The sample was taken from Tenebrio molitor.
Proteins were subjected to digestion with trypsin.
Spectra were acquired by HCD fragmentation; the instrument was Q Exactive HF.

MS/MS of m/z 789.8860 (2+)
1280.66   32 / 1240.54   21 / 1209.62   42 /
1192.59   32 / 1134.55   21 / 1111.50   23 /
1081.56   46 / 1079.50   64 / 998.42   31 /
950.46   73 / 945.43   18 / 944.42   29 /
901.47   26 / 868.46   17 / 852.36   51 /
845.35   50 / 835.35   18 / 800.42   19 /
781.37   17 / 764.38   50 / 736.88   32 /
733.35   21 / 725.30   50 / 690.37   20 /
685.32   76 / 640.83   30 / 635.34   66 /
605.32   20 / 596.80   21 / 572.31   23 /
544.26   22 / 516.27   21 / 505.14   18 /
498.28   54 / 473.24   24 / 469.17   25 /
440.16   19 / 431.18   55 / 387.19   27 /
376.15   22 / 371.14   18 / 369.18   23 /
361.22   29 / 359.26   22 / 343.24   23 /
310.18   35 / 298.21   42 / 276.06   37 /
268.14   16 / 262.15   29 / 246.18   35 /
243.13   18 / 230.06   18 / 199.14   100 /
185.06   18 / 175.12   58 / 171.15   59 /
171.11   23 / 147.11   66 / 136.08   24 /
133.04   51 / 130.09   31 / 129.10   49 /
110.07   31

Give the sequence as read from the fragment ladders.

The neutral mass calculated from the precursor m/z 789.8860 and charge 2+ is 1577.757 Da.

Here is the y series, read from the C-terminus and starting from water plus a proton (19.018):
y1 175.12: +156.10 = R
y2 262.15: +87.03 = S
y3 361.22: +99.07 = V
y4 498.28: +137.06 = H
y5 635.34: +137.06 = H
y6 764.38: +129.04 = E
y7 950.46: +186.08 = W
y8 1079.50: +129.04 = E
y9 1192.59: +113.09 = L/I
MH+ minus the last y ion: 386.17 = a stretch that the mass alone does not identify

b-ion ladder, read starting at the N-terminus, from a single proton (1.007):
b2 171.11: +170.10 = possibly A + V, or G + L/I
b4 387.19: +216.08 = possibly D + T, or E + S

These steps get as far as {170.10}{216.08}LEWEHHVSR, leaving the gaps open. Any L could be I.

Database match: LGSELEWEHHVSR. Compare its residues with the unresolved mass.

Gap 170.10 -> LG (170.106)
Gap 216.08 -> SE (216.075)
Whole peptide: calculated 1577.759 Da, measured 1577.757.

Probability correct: 99%
Fragment matches: y1 = 175.12; y2 = 262.15; y3 = 361.22; y4 = 498.28; y5 = 635.34; y6 = 764.38; y7 = 950.46; y8 = 1079.50; y9 = 1192.59; y9++ = 596.80; y12++ = 733.35; b2 = 171.11; b4 = 387.19; b4-H2O = 369.18; precursor-NH3++ = 781.37; imm H = 110.07
Likely co-fragmented peptide: VVVAGAGGVNHEELVK/2 at m/z 789.44, with y1 = 147.11; b2 = 199.14; y2 = 246.18; b3 = 298.21; y3 = 359.26; y7 = 868.46; y12 = 1209.62; y13 = 1280.66